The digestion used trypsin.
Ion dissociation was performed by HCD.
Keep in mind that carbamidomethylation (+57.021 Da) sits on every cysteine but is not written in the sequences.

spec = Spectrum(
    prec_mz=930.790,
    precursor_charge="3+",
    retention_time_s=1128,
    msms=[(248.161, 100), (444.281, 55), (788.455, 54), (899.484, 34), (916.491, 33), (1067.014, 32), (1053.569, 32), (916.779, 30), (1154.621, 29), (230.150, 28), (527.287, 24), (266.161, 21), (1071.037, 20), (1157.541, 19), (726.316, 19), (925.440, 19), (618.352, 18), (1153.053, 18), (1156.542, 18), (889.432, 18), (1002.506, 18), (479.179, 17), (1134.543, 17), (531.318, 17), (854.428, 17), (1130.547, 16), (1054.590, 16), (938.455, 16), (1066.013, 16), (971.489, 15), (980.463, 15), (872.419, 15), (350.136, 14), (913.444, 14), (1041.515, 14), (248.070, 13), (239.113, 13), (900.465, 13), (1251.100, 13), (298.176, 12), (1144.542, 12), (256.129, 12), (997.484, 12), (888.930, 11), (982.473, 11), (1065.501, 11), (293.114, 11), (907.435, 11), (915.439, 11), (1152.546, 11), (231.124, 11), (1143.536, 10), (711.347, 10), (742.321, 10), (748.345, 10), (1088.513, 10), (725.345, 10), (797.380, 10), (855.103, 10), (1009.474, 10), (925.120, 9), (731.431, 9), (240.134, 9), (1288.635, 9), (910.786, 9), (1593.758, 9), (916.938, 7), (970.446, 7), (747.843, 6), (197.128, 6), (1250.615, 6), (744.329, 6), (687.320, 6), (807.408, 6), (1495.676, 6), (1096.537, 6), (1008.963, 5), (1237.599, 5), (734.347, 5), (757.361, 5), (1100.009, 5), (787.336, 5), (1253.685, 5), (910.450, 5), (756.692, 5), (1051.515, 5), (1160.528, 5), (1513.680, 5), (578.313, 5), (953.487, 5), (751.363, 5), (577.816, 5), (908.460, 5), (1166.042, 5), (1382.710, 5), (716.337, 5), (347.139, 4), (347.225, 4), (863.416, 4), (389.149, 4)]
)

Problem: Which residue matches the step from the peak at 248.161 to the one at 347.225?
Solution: With a residue mass of 99.068, valine (V) matches the gap of 99.064.

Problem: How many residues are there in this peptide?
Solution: The peptide is 24 residues long.

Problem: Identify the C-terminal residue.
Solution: The residue is lysine (K).

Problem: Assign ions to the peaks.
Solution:
248.161	y2
347.225	y3
444.281	y4
531.318	y5
266.161	y5++
618.352	y6
731.431	y7
788.455	y8
1053.569	y10
527.287	y10++
1154.621	y11
577.816	y11++
1253.685	y12
1382.710	y13
807.408	y15++
888.930	y16++
938.455	y17++
1002.506	y18++
1071.037	y19++
854.428	y22+++
787.336	b6
915.439	b7
1130.547	b19++
230.150	y2-H2O
899.484	y9-NH3
997.484	b8-NH3
1160.528	b9-NH3
925.120	prec-NH3+++
197.128	internal-PV
239.113	internal-TH
293.114	internal-YE
298.176	internal-PVT
389.149	internal-CEV
578.313	y11++ isotope
889.432	y16++ isotope

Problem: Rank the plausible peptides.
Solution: (+43.01)-ADYEKHKVYACEVTHQGLSSPVTK [high]